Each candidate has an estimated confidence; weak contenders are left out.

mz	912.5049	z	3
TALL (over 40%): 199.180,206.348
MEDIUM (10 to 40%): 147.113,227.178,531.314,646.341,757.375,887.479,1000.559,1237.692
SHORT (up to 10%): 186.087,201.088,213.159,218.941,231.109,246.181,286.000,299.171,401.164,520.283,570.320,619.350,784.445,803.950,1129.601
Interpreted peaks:
m/z 199.180: a2
m/z 887.479: y8
m/z 646.341: y6
m/z 757.375: y7-17
m/z 531.314: y5
m/z 1237.692: b11
m/z 147.113: y1
m/z 1000.559: y9
m/z 227.178: b2
m/z 803.950: b15^2
m/z 246.181: y2
m/z 401.164: int(DGEV)
m/z 1129.601: y10
m/z 619.350: b11^2
m/z 299.171: int(LAN)
m/z 186.087: int(AN)
m/z 201.088: int(AE)
m/z 520.283: b9^2
m/z 213.159: int(VL)
Call: LIGYDIHLNVVLANAELLQDGEVVK
Confidence: probable, 90%
Runners-up: -
Modifications: none; Formula: C124H203N31O38; Neutral mass: 2734.493 Da

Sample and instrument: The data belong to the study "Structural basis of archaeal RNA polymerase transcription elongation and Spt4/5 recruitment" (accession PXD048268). Origin (species): Pyrococcus furiosus. Recorded for this sample: strain: HisOnly; material: His-tag affinity eluate from cell lysate; genotype: plasmid expressing 6xHis-tag only; treatment: pulldown bait: His-tag only (control); time: 12 hours growth; medium: half-strength SME with yeast extract, peptone, pyruvate; setting: 95 °C, anaerobic. The protein sample was treated with trypsin for digestion. MS instrument: Q Exactive HF.